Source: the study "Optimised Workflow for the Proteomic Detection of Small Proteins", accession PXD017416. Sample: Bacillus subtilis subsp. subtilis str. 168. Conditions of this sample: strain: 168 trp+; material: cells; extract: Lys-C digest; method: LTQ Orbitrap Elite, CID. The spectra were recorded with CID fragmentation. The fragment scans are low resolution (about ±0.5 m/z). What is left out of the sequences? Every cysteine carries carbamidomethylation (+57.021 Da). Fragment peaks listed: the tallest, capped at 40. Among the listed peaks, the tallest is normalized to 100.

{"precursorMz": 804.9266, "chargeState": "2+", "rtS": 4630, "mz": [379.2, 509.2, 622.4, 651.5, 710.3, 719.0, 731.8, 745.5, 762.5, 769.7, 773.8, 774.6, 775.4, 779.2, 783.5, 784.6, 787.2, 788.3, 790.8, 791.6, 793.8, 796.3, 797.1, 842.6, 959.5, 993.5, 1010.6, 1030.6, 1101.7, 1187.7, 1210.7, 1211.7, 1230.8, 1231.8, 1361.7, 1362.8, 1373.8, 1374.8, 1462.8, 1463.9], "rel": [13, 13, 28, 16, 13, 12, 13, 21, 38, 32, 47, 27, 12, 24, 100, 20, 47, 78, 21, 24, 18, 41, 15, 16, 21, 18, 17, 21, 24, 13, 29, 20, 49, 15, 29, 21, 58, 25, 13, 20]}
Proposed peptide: TALISLSRGMAEMTK 0.99
Formula: C67H121N19O22S2; Mass error: +0.7 ppm; Source protein: Uncharacterized oxidoreductase YvrD (yvrD, O34782); Residues: 159-173; Protein's organism: Bacillus subtilis; Observed mass: 1607.839 Da; Order not shown by the fragments: T1-A2, S5-L6, S7-R8
Matched peaks:
b12 1230.8
prec-18^2 796.3
b13 1361.7
y11 1210.7
b11 1101.7
b13 iso1 1362.8
b10 1030.6
y14-18^2 745.5
y11 iso1 1211.7
y9-17 993.5
y9 1010.6
b8 842.6
b12 iso1 1231.8
b14 1462.8
y6 710.3
y3 379.2
y13^2 719.0